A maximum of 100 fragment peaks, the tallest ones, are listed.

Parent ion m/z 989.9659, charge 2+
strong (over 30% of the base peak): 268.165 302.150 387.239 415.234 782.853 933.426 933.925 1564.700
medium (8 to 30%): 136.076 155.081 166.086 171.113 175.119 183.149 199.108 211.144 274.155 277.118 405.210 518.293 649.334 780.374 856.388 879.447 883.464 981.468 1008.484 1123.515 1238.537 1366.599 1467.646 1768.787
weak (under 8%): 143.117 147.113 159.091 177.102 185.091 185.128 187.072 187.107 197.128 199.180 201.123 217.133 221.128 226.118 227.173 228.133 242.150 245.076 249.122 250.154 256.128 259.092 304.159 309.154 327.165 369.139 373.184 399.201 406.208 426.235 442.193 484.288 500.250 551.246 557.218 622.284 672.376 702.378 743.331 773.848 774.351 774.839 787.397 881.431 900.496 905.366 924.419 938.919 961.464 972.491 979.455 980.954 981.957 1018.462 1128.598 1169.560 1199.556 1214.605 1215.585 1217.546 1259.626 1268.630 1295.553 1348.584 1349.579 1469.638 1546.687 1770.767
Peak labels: y(13) = 1564.700; a(4) = 387.239; y(16)(2+) isotope = 933.925; internal PGF = 302.150; y(13)(2+) = 782.853; y(16)(2+) = 933.426; b(3) = 268.165; b(4) = 415.234; internal PG = 155.081; y(1) = 175.119; y(10) = 1238.537; y(6) = 780.374; a(2) = 183.149; y(9) = 1123.515; b(2) = 211.144; y(8) = 1008.484; y(11) = 1366.599; y(12) = 1467.646; y(15) = 1768.787; y(3) = 405.210; y(5) = 649.334; y(4) = 518.293; y(7) = 879.447; y(14)(2+) = 856.388; internal PT = 199.108; internal PT-28 = 171.113; internal PTQD = 442.193; internal PTQ = 327.165; y(13)-18(2+) isotope = 774.351; internal PTQ-18 = 309.154; internal DE = 245.076; y(13)-18 = 1546.687; y(11)-17 = 1349.579; y(11)-18 = 1348.584; internal PTQDD = 557.218; y(2) = 304.159; internal PGFP = 399.201; y(13)-18(2+) = 773.848; parent-18(2+) = 980.954; internal PGFPT = 500.250; y(16)-18(2+) = 924.419; b(11) = 1199.556; b(3)-18 = 250.154
Proposed peptide: LPGFPTQDDEVMMLTER - 0.99
Modified residues: none
Formula: C85H135N21O29S2
Calculated mass: 1977.9176 Da
Share of listed intensity explained: 74%
Backbone bonds with an ion: 16 of 16
Residues whose order the peaks leave open: none

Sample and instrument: The study covers Homo sapiens and Mus musculus. Proteolysis: trypsin. Instrument of acquisition: Q Exactive.